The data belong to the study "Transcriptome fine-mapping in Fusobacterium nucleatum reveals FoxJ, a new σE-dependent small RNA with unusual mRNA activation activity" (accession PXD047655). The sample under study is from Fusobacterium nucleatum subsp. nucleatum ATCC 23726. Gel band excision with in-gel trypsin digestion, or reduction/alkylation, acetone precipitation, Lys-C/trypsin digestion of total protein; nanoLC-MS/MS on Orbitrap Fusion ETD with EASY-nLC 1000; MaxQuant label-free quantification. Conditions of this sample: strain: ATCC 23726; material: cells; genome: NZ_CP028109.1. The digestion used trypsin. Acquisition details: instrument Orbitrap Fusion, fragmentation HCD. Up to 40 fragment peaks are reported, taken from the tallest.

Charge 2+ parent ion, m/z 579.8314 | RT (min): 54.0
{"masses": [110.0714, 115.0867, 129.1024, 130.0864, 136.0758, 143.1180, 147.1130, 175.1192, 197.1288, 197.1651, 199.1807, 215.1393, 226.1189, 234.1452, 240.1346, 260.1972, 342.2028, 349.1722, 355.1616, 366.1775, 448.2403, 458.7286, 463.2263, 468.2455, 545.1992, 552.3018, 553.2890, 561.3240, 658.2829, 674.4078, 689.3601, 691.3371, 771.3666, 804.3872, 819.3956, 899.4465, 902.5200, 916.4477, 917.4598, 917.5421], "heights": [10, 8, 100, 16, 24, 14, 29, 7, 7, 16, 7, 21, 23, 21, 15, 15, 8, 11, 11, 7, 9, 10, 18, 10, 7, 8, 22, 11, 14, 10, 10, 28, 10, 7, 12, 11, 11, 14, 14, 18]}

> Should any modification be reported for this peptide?
No, none.

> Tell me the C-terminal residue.
Lysine, written K.

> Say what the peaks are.
Imm-H = 110.0714; y1-H2O = 129.1024; y1-NH3 = 130.0864; Imm-Y = 136.0758; y1 = 147.1130; y2 = 260.1972; int(LLD) = 342.2028; int(LDH) = 366.1775; int(DHYE) = 545.1992; y4 = 552.3018; y5 = 689.3601; y6 = 804.3872; b7 = 899.4465; y7 = 917.4598

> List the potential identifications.
KLLDHYEIK
Assignment confidence: 99%

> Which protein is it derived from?
Ribosomal RNA small subunit methyltransferase I (rsmI, D5RD52), residues 39 to 47.

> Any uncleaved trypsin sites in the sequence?
1, on the C-terminal side of K1.

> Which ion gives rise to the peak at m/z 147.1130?
Peak at m/z 147.1130, assigned y1: the last residue (K), charge 1+.